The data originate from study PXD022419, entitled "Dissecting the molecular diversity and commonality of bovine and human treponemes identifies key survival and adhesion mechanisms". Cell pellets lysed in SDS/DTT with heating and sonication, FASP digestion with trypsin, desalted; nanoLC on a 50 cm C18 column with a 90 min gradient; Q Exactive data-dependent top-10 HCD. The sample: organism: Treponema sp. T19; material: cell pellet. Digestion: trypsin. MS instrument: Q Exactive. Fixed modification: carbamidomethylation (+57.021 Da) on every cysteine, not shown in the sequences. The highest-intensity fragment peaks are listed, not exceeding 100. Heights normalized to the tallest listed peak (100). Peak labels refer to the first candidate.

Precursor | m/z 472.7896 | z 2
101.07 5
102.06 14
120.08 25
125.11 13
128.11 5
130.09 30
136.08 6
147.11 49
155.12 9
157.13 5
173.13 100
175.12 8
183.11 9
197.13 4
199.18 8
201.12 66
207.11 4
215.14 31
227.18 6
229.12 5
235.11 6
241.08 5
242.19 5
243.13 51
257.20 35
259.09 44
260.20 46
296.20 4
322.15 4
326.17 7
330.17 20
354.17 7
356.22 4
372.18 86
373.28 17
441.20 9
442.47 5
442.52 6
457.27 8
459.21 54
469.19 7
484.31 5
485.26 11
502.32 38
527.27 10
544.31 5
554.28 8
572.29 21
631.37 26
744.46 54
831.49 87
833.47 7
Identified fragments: 147.11: y1 +K, 260.20: y2 +I, 373.28: y3 +L, 502.32: y4 +E, 631.37: y5 +E, 744.46: y6 +L, 831.49: y7 +S, 201.12: b2 +LS, 572.29: b5 +LEE, 130.09: y1-NH3, 242.19: y2-H2O, 484.31: y4-H2O, 183.11: b2-H2O, 296.20: b3-H2O, 554.28: b5-H2O, 173.13: a2, 199.18: internal LI-CO, 215.14: internal LE-CO, 227.18: internal LI, 241.08: internal EE-H2O, 243.13: internal LE, 259.09: internal EE, 330.17: internal SLE, 354.17: internal LEE-H2O, 356.22: internal ELI, 372.18: internal LEE, 459.21: internal SLEE, 485.26: internal LEEL, 102.06: imm E
Top candidate: LSLEELIK, 50% or LSIEEIIK, 50%
Precursor neutral mass: 943.565 Da